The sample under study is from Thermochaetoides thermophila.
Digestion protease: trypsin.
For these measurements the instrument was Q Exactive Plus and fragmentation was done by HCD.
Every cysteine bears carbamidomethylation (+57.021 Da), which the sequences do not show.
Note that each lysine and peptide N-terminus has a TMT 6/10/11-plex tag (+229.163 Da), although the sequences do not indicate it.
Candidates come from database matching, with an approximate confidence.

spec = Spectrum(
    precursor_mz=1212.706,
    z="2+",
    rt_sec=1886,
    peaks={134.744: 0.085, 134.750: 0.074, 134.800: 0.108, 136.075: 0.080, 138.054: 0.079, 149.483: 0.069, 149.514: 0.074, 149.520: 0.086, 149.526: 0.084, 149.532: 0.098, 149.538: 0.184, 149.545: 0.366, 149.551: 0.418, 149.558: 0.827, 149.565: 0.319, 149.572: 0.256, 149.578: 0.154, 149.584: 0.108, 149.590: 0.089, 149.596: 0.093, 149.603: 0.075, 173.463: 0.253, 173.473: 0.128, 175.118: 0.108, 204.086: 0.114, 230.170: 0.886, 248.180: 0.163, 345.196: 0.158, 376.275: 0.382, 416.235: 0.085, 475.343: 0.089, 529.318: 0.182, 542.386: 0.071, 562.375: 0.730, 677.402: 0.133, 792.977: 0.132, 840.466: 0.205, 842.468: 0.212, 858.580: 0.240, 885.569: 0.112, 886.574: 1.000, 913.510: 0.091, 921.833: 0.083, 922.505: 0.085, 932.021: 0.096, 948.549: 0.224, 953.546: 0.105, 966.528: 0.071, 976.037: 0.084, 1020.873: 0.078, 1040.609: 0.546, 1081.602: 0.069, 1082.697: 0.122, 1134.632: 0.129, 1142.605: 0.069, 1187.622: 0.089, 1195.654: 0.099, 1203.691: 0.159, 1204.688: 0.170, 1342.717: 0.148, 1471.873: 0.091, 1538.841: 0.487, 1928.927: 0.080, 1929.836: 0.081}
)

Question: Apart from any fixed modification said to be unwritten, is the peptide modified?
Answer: No.

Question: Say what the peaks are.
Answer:
m/z 886.57: b4+
m/z 230.17: whole tag
m/z 562.38: y3+
m/z 1040.61: y14++
m/z 1538.84: y11+
m/z 376.28: y1+
m/z 858.58: a4+
m/z 948.55: y12++
m/z 840.47: y5+
m/z 529.32: b3+
m/z 1203.69: p-H2O++
m/z 345.20: b1+
m/z 1342.72: y9+
m/z 677.40: y4+
m/z 792.98: b10++
m/z 1082.70: b6+
m/z 953.55: y6+
m/z 1195.65: y8+
m/z 932.02: b12++
m/z 1471.87: b9+
m/z 475.34: y2+
m/z 416.24: b2+
m/z 136.08: Y immonium
m/z 542.39: internal ALK
m/z 966.53: b13-H2O++
m/z 1081.60: y7+

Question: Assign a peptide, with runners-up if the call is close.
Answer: {"DALKPVFNQLYDSVK": 0.99}

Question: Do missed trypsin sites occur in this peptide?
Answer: No site was missed.

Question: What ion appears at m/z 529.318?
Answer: The m/z 529.318 peak is b3+, meaning the first 3 residues (DAL), charge 1+.

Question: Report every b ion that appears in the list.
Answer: b1, b2, b3, b4, b6, b9, b10 and b12.